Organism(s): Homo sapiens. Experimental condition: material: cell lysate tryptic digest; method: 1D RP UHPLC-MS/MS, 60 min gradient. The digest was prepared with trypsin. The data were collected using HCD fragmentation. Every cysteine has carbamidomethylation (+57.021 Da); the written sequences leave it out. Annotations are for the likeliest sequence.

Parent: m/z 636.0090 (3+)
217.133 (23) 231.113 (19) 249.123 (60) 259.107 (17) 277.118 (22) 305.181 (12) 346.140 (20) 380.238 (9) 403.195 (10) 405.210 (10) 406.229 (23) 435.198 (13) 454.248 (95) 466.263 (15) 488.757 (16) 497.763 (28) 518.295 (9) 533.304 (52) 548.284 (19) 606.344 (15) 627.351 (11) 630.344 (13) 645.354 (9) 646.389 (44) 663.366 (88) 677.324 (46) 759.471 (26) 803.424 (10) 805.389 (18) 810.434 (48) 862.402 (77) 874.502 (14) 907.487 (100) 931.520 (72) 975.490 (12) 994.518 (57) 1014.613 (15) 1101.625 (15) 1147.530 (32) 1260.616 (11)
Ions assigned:
- 862.40: b7
- 931.52: y8
- 533.30: y4
- 677.32: b5
- 646.39: y5
- 1147.53: b10
- 759.47: y6
- 548.28: b4
- 805.39: b6
- 466.26: y8 2+
- 606.34: y11-H2O 2+
- 1101.63: y10
- 874.50: y7
- 435.20: b3
- 975.49: b8
- 1260.62: b11
- 403.20: b6 2+
- 380.24: y6 2+
Ranked matches:
#1 RYDLEQGLGDLLTERK (0.99)
Modifications: none; Formula: C82H136N24O28; Error: +5.0 ppm; Matched intensity: 42%; Cleavages seen: 10 of 15; Organism: Homo sapiens; Observed mass: 1905.005 Da; Stretches of unproven order: R1-D3, T13-K16